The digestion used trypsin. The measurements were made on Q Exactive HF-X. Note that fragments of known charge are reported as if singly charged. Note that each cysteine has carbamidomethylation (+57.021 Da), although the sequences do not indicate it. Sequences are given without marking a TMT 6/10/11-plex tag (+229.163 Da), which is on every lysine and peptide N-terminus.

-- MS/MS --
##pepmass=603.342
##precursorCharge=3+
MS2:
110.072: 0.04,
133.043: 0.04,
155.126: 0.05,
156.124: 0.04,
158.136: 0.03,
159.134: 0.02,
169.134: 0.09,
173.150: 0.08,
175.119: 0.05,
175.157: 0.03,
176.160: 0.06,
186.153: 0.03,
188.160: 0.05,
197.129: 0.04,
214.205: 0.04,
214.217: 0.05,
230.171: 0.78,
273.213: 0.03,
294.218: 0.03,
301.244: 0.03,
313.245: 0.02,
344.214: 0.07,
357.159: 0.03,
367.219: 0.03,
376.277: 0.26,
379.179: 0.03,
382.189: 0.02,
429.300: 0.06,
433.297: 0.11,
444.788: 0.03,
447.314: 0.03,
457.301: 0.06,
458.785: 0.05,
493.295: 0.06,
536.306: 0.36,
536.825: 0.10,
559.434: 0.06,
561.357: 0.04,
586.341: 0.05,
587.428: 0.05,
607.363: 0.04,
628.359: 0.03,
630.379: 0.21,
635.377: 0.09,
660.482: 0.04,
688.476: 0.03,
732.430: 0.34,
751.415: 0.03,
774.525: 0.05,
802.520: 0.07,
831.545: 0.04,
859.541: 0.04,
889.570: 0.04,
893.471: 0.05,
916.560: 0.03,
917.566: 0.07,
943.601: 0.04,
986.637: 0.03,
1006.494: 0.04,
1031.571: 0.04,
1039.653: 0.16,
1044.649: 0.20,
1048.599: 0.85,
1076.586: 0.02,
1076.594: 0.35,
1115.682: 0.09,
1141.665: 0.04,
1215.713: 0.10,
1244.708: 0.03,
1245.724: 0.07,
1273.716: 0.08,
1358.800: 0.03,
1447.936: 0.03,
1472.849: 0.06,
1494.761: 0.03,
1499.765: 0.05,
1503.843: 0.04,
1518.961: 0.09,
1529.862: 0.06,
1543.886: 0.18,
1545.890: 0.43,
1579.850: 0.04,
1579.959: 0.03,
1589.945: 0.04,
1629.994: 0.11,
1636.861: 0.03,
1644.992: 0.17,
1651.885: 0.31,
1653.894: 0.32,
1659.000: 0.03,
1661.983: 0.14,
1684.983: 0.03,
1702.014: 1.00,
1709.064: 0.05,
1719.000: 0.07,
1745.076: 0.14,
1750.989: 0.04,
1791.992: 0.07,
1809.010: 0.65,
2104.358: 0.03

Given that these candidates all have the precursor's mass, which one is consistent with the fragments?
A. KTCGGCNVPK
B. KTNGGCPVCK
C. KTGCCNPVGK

Answer B: KTNGGCPVCK.

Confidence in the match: 0.99
Peaks accounted for: 133.043 = imm. C(cam), 230.171 = cleaved tag, 294.218 = b1 2+, 376.277 = y1, 458.785 = b5 2+, 536.306 = y2, 559.434 = a1, 587.428 = b1, 635.377 = y3, 660.482 = a2, 688.476 = b2, 732.430 = y4, 774.525 = a3, 802.520 = b3, 831.545 = a4, 859.541 = b4, 916.560 = b5, 1006.494 = y7, 1048.599 = a6, 1076.594 = b6